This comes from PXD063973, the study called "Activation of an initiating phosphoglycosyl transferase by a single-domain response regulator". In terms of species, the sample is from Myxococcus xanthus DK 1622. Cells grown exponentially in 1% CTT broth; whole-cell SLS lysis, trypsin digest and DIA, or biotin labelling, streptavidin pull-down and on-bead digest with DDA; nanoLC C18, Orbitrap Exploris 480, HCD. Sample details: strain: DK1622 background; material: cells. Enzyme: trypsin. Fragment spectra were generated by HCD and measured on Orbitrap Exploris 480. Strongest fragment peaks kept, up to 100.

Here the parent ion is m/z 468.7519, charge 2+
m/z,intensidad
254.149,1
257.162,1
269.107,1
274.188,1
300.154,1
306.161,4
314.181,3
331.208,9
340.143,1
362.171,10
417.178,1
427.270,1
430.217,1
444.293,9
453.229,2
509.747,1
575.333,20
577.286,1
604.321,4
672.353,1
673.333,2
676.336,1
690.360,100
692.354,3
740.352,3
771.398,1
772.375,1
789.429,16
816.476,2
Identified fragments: 274.188 [y2 +VR], 331.208 [y3 +G], 444.293 [y4 +L], 575.333 [y5 +M], 690.360 [y6 +D], 789.429 [y7 +V], 362.171 [b3 +FVD], 257.162 [y2-NH3], 314.181 [y3-NH3], 427.270 [y4-NH3], 672.353 [y6-H2O], 673.333 [y6-NH3], 417.178 [internal DMLG]
Proposed peptide: FVDMLGVR
Conf.: secure
Mods: none
Theoretical neutral mass: 935.4899 Da
Precursor mass error: -0.7 ppm
Intensity explained: 86%
Bonds covered: 6 of 7
Source protein: N-succinylornithine carbamoyltransferase (argF, Q1D265)
Residues: 104-111
Taxon: Myxococcus xanthus
Observed mass: 935.489 Da